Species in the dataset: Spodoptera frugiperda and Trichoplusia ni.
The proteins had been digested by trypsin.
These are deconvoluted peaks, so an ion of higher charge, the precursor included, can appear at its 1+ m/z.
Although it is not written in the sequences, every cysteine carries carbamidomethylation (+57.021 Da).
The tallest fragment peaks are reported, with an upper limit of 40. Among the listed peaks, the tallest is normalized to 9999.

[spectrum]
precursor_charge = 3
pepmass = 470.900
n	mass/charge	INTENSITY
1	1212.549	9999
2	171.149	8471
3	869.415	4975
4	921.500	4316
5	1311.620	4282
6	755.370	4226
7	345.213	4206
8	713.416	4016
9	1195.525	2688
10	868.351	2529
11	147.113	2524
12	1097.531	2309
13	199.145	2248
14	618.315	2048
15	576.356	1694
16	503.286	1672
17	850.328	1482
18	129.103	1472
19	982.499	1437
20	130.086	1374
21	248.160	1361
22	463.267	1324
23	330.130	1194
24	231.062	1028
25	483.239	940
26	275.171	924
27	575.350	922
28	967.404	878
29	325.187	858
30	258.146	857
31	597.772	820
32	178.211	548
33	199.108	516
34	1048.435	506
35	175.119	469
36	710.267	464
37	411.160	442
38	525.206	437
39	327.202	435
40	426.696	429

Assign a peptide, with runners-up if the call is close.
VVDDINHDGTPTK (99%)

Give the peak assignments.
[(147.11, "y1"), (248.16, "y2"), (345.21, "y3"), (503.29, "y5"), (618.32, "y6"), (755.37, "y7"), (869.42, "y8"), (982.50, "y9"), (1097.53, "y10"), (1212.55, "y11"), (1311.62, "y12"), (199.15, "b2"), (129.10, "y1-H2O"), (130.09, "y1-NH3"), (327.20, "y3-H2O"), (426.70, "y8-NH3^2"), (483.24, "y9-NH3^2"), (1195.53, "y11-NH3"), (597.77, "y11-H2O^2"), (171.15, "a2"), (199.11, "int. TP"), (231.06, "int. DD"), (330.13, "int. VDD"), (411.16, "int. HDGT")]